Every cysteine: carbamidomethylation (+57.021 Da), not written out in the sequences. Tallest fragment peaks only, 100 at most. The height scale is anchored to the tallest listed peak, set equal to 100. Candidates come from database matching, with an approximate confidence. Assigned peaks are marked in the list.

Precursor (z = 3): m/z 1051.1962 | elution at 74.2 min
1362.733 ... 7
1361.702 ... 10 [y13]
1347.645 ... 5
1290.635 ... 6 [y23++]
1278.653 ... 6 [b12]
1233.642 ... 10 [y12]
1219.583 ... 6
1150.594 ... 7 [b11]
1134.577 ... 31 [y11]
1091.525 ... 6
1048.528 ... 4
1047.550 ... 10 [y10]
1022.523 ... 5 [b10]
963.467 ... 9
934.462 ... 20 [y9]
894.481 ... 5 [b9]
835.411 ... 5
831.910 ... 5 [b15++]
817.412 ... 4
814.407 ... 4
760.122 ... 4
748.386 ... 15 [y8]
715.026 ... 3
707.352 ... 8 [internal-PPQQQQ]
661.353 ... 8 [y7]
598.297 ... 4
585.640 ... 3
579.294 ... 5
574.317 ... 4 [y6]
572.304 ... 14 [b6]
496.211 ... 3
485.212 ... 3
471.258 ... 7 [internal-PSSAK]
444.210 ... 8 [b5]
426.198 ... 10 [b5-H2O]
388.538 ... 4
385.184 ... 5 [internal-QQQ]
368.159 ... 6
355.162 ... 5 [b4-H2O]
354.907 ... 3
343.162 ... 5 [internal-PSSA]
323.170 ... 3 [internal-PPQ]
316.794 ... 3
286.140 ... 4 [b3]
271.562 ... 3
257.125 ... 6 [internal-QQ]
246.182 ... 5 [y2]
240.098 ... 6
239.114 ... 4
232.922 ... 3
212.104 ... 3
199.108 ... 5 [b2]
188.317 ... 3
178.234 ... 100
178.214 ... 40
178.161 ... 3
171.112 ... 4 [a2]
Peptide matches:
1) TPSSAKPPQQQQQQQQQVSLWSSAS[+27.9949]AAVK (prob. 0.75)
2) TPSSAKPPQQQQQQQQQVSLWSS[+27.9949]ASAAVK (prob. 0.10)

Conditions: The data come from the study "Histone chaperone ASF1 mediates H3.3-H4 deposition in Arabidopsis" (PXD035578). Taxon: Arabidopsis thaliana. The study asks whether the Arabidopsis histone chaperone ASF1 works with the HIRA (H3.3) or CAF-1 (H3.1) deposition pathway. Immunoprecipitation-mass spectrometry of tagged ASF1A and ASF1B from inflorescences identified interacting proteins, alongside genetic, chromatin and transcriptomic analyses of asf1 mutants. Protease for the digest: trypsin. Fragmented by HCD.